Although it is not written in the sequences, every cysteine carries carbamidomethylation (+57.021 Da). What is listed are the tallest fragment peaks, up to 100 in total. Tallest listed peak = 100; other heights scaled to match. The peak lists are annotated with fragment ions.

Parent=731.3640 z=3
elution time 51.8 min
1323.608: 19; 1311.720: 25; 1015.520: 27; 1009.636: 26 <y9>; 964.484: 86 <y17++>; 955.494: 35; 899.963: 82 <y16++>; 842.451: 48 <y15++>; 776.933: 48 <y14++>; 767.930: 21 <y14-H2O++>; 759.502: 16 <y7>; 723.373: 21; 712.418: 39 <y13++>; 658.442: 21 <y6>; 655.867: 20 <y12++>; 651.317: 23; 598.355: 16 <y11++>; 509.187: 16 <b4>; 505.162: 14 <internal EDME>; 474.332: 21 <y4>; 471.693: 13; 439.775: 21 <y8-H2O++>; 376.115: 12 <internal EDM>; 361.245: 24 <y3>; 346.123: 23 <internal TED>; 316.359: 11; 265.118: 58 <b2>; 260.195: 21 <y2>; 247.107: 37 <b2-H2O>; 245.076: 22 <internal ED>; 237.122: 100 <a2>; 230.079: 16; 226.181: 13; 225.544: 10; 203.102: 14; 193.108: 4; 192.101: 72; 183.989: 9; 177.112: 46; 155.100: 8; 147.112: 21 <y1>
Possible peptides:
* YTEDMELDDAIHTAILTLK (99%)
Mods: none | Formula: C96H154N22O34S | Calculated monoisotopic mass: 2191.0719 Da | Backbone bonds with an ion: 14 of 18 | Precursor neutral mass: 2191.070 Da

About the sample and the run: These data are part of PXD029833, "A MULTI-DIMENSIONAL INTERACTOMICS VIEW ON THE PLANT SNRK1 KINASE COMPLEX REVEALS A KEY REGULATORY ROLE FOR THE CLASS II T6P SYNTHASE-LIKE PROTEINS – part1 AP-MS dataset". Sample species: Arabidopsis thaliana. The digestion used trypsin.